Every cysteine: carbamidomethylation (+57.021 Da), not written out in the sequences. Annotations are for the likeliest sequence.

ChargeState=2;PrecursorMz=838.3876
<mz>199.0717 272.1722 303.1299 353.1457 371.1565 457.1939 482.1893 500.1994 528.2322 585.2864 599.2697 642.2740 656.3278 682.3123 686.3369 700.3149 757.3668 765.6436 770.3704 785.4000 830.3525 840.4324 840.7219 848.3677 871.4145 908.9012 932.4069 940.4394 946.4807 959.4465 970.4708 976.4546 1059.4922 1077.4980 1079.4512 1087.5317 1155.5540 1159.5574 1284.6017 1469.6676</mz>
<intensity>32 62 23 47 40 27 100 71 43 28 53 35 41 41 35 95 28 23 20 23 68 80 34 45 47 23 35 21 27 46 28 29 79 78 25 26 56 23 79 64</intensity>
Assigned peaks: 482.1893 = b5-H2O, 700.3149 = b7, 1284.6017 = b12, 1059.4922 = y10-H2O, 1077.4980 = y10, 500.1994 = b5, 830.3525 = y8-H2O, 1469.6676 = b14, 1155.5540 = b11, 599.2697 = b6, 353.1457 = b4-H2O, 959.4465 = y9-NH3, 848.3677 = y8, 528.2322 = internal PTEEA, 682.3123 = b7-H2O, 371.1565 = b4, 642.2740 = internal PTEEAN, 976.4546 = y9, 457.1939 = internal PTEE, 303.1299 = y3-H2O, 1159.5574 = y11-NH3
Possible identities: {"(-17.03)-QTASEVTKPTEEANTS": "99%"}
PTMs: cyclisation to pyroglutamate on the N-terminus
Calculated mass: 1674.7584 Da
Error: +1.3 ppm
Matched intensity: 64%
Bonds covered: 8 of 15
Source protein: Uncharacterized protein (BN1205_066610, B9Q7U0)
Residues: 470-485
Species: Toxoplasma gondii
Precursor neutral mass: 1674.761 Da

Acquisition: Species listed for the study: Homo sapiens and Toxoplasma gondii RH. Enzymatic digestion was performed using trypsin. Instrument of acquisition: Q Exactive HF.